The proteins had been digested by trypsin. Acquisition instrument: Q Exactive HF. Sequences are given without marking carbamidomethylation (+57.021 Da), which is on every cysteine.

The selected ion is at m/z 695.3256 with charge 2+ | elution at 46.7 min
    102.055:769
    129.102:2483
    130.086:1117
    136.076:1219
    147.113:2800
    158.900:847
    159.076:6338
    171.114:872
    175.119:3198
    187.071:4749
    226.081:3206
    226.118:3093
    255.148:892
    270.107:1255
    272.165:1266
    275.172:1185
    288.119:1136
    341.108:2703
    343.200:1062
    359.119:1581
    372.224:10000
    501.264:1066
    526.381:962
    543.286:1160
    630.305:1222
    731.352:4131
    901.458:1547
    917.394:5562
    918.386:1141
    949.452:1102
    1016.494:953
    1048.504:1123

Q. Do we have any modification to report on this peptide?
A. No, nothing to report.

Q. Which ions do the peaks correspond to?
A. 372.22 [y3], 159.08 [a2], 187.07 [b2], 731.35 [y6], 226.12 [internal PQ], 147.11 [y1], 129.10 [y1-H2O], 901.46 [y8], 270.11 [b3-H2O], 630.31 [y5], 275.17 [y2], 288.12 [b3], 130.09 [y1-NH3], 501.26 [y4], 171.11 [internal GL], 102.06 [immonium E]

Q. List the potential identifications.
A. DATSNGLTEEPQK 99%

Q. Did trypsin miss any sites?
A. None were missed.

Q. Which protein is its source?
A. Clathrin light chain (LOC100813474, C6TG81), residues 290 to 302.

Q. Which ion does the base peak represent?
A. That's y3 at m/z 372.224, in other words the last 3 residues (PQK), charge 1+.